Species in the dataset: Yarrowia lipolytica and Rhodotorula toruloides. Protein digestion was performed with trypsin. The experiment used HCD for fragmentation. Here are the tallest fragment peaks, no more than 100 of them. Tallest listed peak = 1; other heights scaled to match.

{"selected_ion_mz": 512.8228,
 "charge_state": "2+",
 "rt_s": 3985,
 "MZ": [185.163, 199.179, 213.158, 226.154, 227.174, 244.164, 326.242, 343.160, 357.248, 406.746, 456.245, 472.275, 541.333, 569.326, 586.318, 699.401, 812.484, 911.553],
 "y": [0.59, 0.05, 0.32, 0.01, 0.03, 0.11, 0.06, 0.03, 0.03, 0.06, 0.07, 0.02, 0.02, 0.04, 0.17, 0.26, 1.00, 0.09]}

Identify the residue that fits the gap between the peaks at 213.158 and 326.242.
The difference is 113.084, which corresponds to leucine or isoleucine (L/I), residue mass 113.084.

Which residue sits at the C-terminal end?
Lysine [K].

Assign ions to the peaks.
{"y2 +PK": 244.164, "y3 +L": 357.248, "y4 +D": 472.275, "y5 +N": 586.318, "y6 +I": 699.401, "y7 +L": 812.484, "y7²⁺": 406.746, "y8 +V": 911.553, "b2 +LV": 213.158, "b3 +L": 326.242, "y2-H2O": 226.154, "a2": 185.163, "int LI-CO": 199.179, "int LI": 227.174, "int IND": 343.160, "int LIND": 456.245}

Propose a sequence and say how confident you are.
LVLINDLPK
ID confidence: 99%
Competing matches: n/a

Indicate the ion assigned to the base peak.
The ion y7 accounts for m/z 812.484: the last 7 residues (LINDLPK), charge 1+.

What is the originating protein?
Acetyl-coenzyme A synthetase (AAT19DRAFT_14597, A0A2T0A8A9, Rhodotorula toruloides), residues 608 to 616; number of other genes with the same peptide: 1.

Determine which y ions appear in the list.
y2, y3, y4, y5, y6, y7 and y8.

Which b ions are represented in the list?
b2 and b3.